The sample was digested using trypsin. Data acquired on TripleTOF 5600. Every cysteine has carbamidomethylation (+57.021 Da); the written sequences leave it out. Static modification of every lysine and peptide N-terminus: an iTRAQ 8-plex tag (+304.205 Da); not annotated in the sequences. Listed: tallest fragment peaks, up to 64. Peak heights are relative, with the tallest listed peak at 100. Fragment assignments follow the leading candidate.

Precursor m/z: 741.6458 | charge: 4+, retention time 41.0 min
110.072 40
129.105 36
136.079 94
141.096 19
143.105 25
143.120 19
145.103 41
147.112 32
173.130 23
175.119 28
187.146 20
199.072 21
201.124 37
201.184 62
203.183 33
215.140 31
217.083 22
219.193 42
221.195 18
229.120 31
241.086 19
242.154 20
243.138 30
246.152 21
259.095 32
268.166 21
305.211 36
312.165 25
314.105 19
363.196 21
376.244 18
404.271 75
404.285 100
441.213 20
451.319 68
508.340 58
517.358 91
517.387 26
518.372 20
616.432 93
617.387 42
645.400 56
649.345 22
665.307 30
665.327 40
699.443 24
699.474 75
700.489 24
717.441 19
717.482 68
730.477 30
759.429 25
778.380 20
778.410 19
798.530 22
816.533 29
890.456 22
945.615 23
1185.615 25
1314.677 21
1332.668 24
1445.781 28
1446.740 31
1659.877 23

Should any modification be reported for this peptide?
No, none.

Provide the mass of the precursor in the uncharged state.
(m/z − 1.00728) × 4 = 2962.554 Da.

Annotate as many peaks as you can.
m/z 451.319: y1 +K
m/z 508.340: y2 +G
m/z 645.400: y3 +H
m/z 759.429: y4 +N
m/z 1332.668: y9
m/z 1445.781: y10 +L
m/z 1659.877: y12 +TI
m/z 404.285: b1 +V
m/z 517.358: b2 +L
m/z 616.432: b3 +V
m/z 717.482: b4 +T
m/z 816.533: b5 +V
m/z 1185.615: y8-H2O
m/z 1314.677: y9-H2O
m/z 699.474: b4-H2O
m/z 798.530: b5-H2O
m/z 110.072: imm. H
m/z 305.211: cleaved tag

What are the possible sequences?
VLVTVEEDDTILEESVENHGK
Assignment confidence: 99%
Competing matches: n/a

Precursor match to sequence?
theoretical_mz=741.6472; error=-1.9 ppm.